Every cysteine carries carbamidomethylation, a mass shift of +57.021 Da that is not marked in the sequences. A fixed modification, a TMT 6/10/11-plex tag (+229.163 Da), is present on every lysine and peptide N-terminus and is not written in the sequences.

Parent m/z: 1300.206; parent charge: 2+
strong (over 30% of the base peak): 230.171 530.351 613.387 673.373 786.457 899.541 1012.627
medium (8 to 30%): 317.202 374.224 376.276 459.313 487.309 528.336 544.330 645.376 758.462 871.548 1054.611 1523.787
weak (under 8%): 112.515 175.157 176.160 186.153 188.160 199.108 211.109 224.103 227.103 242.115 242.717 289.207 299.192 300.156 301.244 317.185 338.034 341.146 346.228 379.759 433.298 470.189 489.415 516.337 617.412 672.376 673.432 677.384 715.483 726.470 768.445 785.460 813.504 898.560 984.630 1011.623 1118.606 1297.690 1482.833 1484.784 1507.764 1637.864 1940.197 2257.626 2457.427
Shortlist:
#1 SGLGELILPENEPGSSIM[+15.9949]PGK [confident]
Modified residues: oxidation on M18 | Formula: C108[13C]8H193N25[15N]2O37S | Monoisotopic mass: 2598.3980 Da | Explained intensity: 92% | Taxon: Mus musculus | Measured neutral mass: 2598.397 Da | Residues whose order the peaks leave open: P9-E12, P13-I17
Fragment assignments: {"199.108": "int(PE-CO)", "224.103": "int(PGS-H2O)", "227.103": "int(PE)", "230.171": "intact tag", "242.115": "int(PGS)", "289.207": "a1", "300.156": "int(LGE)", "317.202": "b1", "341.146": "int(PEN)", "346.228": "a2", "374.224": "b2", "376.276": "y1", "433.298": "y2", "459.313": "a3", "470.189": "int(PENE)", "487.309": "b3", "516.337": "a4", "530.351": "y3", "544.330": "b4", "613.387": "y4-CH4SO", "645.376": "a5", "673.373": "b5", "677.384": "y4", "726.470": "y5-CH4SO", "758.462": "a6", "768.445": "b6-H2O", "786.457": "b6", "813.504": "y6-CH4SO", "871.548": "a7", "899.541": "b7", "984.630": "a8", "1012.627": "b8", "1054.611": "y9-CH4SO", "1118.606": "y9", "1297.690": "y11-CH4SO", "1523.787": "y13-CH4SO"}

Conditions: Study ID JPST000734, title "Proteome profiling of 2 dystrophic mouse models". The sample is from Mus musculus. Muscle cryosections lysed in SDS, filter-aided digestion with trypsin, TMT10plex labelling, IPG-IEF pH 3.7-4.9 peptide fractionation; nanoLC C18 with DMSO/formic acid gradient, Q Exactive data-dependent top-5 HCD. Sample details: strain: C57BL/6 background; material: tibialis anterior muscle; health: mixed: healthy and Duchenne muscular dystrophy models; time: 80 weeks of age; multiplexed genotypes: wild type, mdx, mdx52 (3 mice each); fraction: IEF fraction 40. The protease here was trypsin. MS/MS on Q Exactive, fragmentation by HCD.